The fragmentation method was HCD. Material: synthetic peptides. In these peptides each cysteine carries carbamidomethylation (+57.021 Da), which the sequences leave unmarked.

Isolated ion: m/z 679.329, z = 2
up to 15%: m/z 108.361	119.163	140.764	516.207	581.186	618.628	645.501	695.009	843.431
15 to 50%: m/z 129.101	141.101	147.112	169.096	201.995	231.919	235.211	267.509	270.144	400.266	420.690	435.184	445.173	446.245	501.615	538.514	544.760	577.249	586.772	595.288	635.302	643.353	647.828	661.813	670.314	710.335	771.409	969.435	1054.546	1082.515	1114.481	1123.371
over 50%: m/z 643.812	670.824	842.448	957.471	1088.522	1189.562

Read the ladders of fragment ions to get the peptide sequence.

The neutral mass of the precursor (m/z 679.329, 2+) is 1356.643 Da.

y ions in order from the C-terminus, measured from water plus a proton (19.018):
y1 147.112: +128.094 = K
y3 400.266: +253.154 = a gap that fits P + R (order open)
y5 643.353: +243.087 = a gap that fits D + Q, or E + N, or G + W (order open)
y6 771.409: +128.056 = Q
y7 842.448: +71.039 = A
y8 957.471: +115.023 = D
y9 1088.522: +131.051 = M
y10 1189.562: +101.040 = T
Beyond the last y ion, up to the whole peptide (MH+): 168.09 = a gap that fits A + P (order open)

b series, read from the N-terminus, starting from a proton (1.007):
b2 169.096: +168.089 = a gap that fits A + P (order open)
b3 270.144: +101.048 = T
b5 516.207: +246.063 = a gap that fits D + M (order open)
b? 1114.481: +598.274 = residues not identified by this step
What remains between the final b ion and the whole peptide (MH+, less water)? 225.16 = a gap that fits K + P (order open)

The complement of y 400.266 lies 156.09 from b 1114.481: R
The complement of y 147.112 lies 97.06 from b 1114.481: P

These singly charged ions give only part of the sequence: [168.089 Da]TMDAQ[243.087 Da]RPK.

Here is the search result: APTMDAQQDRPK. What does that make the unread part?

- AP: calculated 168.090, observed 168.089
- QD: calculated 243.086, observed 243.087
The whole peptide comes to 1356.646 Da, against 1356.643 measured.

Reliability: 0.99
Fragment annotation: {"129.101": "y1-H2O", "141.101": "a2", "147.112": "y1", "169.096": "b2", "270.144": "b3", "400.266": "y3", "445.173": "internal PTMD", "516.207": "b5", "544.760": "y9++", "586.772": "y10-NH3++", "595.288": "y10++", "635.302": "y11-NH3++", "643.353": "y5", "643.812": "y11++", "670.314": "parent-H2O++", "670.824": "parent-NH3++", "771.409": "y6", "842.448": "y7", "957.471": "y8", "1088.522": "y9", "1114.481": "b10", "1189.562": "y10"}